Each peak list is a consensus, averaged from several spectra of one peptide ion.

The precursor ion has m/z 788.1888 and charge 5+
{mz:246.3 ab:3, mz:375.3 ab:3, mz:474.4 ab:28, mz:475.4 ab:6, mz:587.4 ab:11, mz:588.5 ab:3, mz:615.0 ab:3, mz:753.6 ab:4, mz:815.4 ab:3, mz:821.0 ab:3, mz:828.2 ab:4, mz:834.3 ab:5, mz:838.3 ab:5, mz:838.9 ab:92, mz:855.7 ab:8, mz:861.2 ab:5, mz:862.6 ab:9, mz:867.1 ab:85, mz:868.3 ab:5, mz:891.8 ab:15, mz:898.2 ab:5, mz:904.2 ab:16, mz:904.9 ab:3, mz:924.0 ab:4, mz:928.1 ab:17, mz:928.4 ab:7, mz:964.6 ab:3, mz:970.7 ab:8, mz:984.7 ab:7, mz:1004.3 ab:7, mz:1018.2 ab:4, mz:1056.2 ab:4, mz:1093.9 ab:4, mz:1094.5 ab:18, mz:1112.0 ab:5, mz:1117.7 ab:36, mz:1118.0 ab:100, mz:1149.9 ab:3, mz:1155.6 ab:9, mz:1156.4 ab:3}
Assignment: YTHNEAVITQAEVEEVHQFTPFHEITGGNAIVEAR (probable, 90%)
Elemental formula: C174H262N48O57
Calculated mass: 3935.9078 Da
Matched intensity: 32%
Organism: Gallus gallus
Assigned peaks:
246.3: y2 +AR
375.3: y3 +E
474.4: y4 +V
587.4: y5 +I
904.2: y24^3
815.4: b7
928.4: b8 +I
1118.0: b30^3
475.4: y4 M+1
588.5: y5 M+1

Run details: Sample organism: Gallus gallus. Frag. method: CID. Fragment masses are of low resolution, good to about 0.5 m/z.